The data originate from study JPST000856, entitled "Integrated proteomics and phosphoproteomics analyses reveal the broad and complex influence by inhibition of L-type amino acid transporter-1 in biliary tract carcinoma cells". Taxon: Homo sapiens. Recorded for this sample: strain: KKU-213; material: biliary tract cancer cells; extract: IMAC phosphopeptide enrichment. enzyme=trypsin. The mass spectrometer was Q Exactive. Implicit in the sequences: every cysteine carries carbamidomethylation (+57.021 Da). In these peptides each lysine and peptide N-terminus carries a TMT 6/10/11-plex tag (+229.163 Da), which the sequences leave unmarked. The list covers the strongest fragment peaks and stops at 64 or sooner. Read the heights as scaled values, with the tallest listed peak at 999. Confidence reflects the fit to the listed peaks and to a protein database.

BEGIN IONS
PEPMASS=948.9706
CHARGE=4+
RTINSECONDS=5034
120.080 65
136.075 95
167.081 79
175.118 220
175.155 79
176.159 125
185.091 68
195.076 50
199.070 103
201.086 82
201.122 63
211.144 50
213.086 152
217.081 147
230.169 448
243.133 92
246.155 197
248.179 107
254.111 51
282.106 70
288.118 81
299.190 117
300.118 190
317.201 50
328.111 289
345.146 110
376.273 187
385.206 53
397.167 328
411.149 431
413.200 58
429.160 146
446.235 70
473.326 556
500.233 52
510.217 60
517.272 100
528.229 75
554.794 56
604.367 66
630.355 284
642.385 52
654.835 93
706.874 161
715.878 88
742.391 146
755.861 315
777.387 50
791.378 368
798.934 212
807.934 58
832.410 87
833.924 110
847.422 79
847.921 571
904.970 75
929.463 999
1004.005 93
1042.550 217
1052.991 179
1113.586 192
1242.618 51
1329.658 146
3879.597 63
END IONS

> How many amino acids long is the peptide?
The peptide has 32 residues.

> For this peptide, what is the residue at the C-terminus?
R (arginine).

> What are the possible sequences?
S(+79.97)PGKAEAESDALPDDTVIESEALPSDIAAEAR
Match confidence: near certain, 99%

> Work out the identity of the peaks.
y9 929.46; b12(2+) 847.92; intact tag 230.17; b11(2+) 791.38; b1 397.17; b10(2+) 755.86; internal PDD 328.11; y6 630.36; y1 175.12; y10 1042.55; b12-H3PO4(2+) 798.93; y2 246.16; y11 1113.59; internal PSD 300.12; b16-H2O(2+) 1052.99; b10-H3PO4(2+) 706.87; internal PD 213.09; internal ES 217.08; b11-H3PO4(2+) 742.39; internal PDDT 429.16; y13 1329.66; internal ES-H2O 199.07; y5 517.27; b8(2+) 654.84; internal IE 243.13; y8 832.41; internal AE 201.09; internal AES 288.12; internal PS-H2O 167.08; b14-H3PO4(2+) 904.97; internal PDDTV 528.23; internal PSD-H2O 282.11; y4 446.24; internal PS 185.09; internal TV 201.12; internal LPSD 413.20; b6(2+) 554.79; internal IAAE 385.21; y12 1242.62; y15-H2O(2+) 777.39; internal LP 211.14

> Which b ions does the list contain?
b1, b6, b8, b10, b11 and b12.

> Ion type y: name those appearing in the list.
y1, y2, y4, y5, y6, y8, y9, y10, y11, y12 and y13.

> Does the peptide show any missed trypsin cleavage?
1 found, after K4.